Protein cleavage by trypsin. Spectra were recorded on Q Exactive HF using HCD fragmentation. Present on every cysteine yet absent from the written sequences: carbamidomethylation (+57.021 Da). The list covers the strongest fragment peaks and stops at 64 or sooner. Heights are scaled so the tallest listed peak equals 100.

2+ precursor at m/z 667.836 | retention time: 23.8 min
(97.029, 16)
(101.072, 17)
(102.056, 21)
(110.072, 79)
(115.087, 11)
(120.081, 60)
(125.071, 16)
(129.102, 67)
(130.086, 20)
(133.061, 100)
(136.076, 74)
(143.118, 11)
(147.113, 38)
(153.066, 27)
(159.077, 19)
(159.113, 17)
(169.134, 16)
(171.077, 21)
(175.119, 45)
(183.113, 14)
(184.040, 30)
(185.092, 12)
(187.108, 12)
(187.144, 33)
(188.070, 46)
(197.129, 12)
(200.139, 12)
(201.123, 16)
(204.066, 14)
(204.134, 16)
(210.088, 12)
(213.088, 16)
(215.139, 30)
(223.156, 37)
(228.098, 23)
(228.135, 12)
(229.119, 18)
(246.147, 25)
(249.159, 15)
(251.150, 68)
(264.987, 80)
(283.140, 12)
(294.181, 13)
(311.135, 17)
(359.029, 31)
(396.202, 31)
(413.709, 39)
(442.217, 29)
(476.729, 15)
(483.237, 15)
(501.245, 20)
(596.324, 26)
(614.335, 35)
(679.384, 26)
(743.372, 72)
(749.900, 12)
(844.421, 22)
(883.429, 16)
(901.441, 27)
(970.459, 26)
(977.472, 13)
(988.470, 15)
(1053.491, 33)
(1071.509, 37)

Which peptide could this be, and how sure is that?
HLYSLETGSTIN (confidence 99%)

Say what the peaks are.
y(1) at 133.061, immonium H at 110.072, immonium Y at 136.076, b(6) at 743.372, b(2) at 251.150, b(7)-H2O++ at 413.709, b(10)-H2O at 1071.509, a(2) at 223.156, b(5) at 614.335, int TI-CO at 187.144, b(3)-H2O at 396.202, int TI at 215.139, b(8)-H2O++ at 442.217, b(8) at 901.441, b(5)-H2O at 596.324, b(9)-H2O at 970.459, y(2) at 246.147, b(7) at 844.421, immonium E at 102.056, b(4) at 501.245, int TG at 159.077, y(2)-NH3 at 229.119, int SL at 201.123, b(8)-H2O at 883.429, b(4)-H2O at 483.237, b(9) at 988.470, int SL-H2O at 183.113, y(2)-H2O at 228.135, int TI-H2O at 197.129

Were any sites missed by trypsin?
It has none.